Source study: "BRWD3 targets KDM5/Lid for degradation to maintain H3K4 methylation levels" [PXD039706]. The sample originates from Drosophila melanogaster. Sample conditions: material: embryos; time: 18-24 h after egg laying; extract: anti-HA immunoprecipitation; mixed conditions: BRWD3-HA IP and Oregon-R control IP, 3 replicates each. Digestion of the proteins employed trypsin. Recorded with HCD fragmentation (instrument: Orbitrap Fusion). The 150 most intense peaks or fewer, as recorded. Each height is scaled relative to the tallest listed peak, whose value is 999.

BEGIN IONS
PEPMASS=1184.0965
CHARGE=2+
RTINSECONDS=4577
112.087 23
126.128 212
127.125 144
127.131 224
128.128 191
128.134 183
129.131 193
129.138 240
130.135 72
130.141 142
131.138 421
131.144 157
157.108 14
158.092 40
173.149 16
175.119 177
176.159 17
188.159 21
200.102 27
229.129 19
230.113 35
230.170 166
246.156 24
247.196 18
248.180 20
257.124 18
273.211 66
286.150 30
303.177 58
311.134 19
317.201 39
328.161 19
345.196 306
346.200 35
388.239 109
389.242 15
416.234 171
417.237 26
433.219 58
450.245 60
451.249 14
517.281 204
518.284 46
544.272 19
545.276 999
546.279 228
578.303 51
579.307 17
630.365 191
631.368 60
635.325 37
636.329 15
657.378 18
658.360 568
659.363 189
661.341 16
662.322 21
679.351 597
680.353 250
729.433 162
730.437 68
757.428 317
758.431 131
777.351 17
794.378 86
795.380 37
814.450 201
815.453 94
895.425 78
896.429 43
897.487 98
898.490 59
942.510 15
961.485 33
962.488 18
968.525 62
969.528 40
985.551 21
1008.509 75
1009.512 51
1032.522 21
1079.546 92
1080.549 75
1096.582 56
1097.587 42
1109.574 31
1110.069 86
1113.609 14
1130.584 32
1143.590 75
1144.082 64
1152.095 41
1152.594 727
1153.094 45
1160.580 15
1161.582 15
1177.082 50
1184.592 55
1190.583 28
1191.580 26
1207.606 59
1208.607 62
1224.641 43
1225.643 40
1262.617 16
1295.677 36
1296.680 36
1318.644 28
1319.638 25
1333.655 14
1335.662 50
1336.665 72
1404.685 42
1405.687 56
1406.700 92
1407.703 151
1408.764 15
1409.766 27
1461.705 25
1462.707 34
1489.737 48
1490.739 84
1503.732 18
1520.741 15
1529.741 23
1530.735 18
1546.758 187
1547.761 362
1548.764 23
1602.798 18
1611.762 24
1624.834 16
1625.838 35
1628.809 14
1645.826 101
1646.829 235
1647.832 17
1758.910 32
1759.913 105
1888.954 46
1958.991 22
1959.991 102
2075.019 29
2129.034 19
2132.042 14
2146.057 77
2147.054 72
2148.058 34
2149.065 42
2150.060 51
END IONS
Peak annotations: y1 +R at 175.119, y2 +A at 246.156, y3 +G at 303.177, y4 +F at 450.245, y5 +Q at 578.303, y6 +T at 679.351, y7 +D at 794.378, y8 +T at 895.425, y9 +L at 1008.509, y10 +A at 1079.546, y11 +Q at 1207.606, y12 +Q at 1335.662, y13 +A at 1406.700, b1 +[+229.1629]-D at 345.196, b2 +A at 416.234, b3 +E at 545.276, b4 +I at 658.360, b5 +V at 757.428, b6 +G at 814.450, b7 +M[+15.9949] at 961.485, b8 +A at 1032.522, b9 +Q at 1160.580, y1-H2O at 157.108, y1-NH3 at 158.092, y2-NH3 at 229.129, y3-NH3 at 286.150, y4-NH3 at 433.219, y6-H2O at 661.341, y6-NH3 at 662.322, y7-NH3 at 777.351, y11-NH3 at 1190.583, y12-NH3 at 1318.644, y14-CH4SO at 1489.737, y15-CH4SO at 1546.758, y16-CH4SO at 1645.826, y17-CH4SO at 1758.910, y19-CH4SO at 1958.991, b7-CH4SO at 897.487, b8-CH4SO at 968.525, b9-CH4SO at 1096.582, b10-CH4SO at 1224.641, b11-CH4SO at 1295.677, b12-CH4SO at 1408.764, b14-CH4SO at 1624.834, a1 at 317.201, a2 at 388.239, a3 at 517.281, a4 at 630.365, a5 at 729.433, parent-CH4SO^2 at 1152.095, int. AQ at 200.102, int. TQ at 230.113, int. QQ at 257.124, int. AQQ at 328.161, imm(R-NH3) at 112.087, tag ion at 230.170, reporter at 126.128, reporter at 127.125, reporter at 127.131, reporter at 128.128, reporter at 128.134, reporter at 129.131, reporter at 129.138, reporter at 130.135, reporter at 130.141, reporter at 131.138, reporter at 131.144, b1 isotope at 346.200, a2 isotope at 389.242, b2 isotope at 417.237, y4 isotope at 451.249, a3 isotope at 518.284, b3 isotope at 546.279, y5 isotope at 579.307, a4 isotope at 631.368, b4 isotope at 659.363, y6 isotope at 680.353, a5 isotope at 730.437, b5 isotope at 758.431, y7 isotope at 795.380, b6 isotope at 815.453, y8 isotope at 896.429, b7-CH4SO isotope at 898.490, b7 isotope at 962.488, b8-CH4SO isotope at 969.528, y9 isotope at 1009.512, y10 isotope at 1080.549, b9-CH4SO isotope at 1097.587, b9 isotope at 1161.582, y11-NH3 isotope at 1191.580, y11 isotope at 1208.607, b10-CH4SO isotope at 1225.643, b11-CH4SO isotope at 1296.680, y12-NH3 isotope at 1319.638, y12 isotope at 1336.665, y13 isotope at 1407.703, y14-CH4SO isotope at 1490.739
Ranked matches:
- [+229.1629]-DAEIVGM[+15.9949]AQQALTDTQFGAR (confidence 99%)
PTMs: a TMT 6/10/11-plex tag on the N-terminus and oxidation on M7 | Molecular formula: C97[13C]4H164N27[15N]O35S | Theoretical neutral mass: 2366.1739 Da | Bond coverage: 19 of 19 | Neutral mass: 2366.178 Da | Residues the ladder does not order: none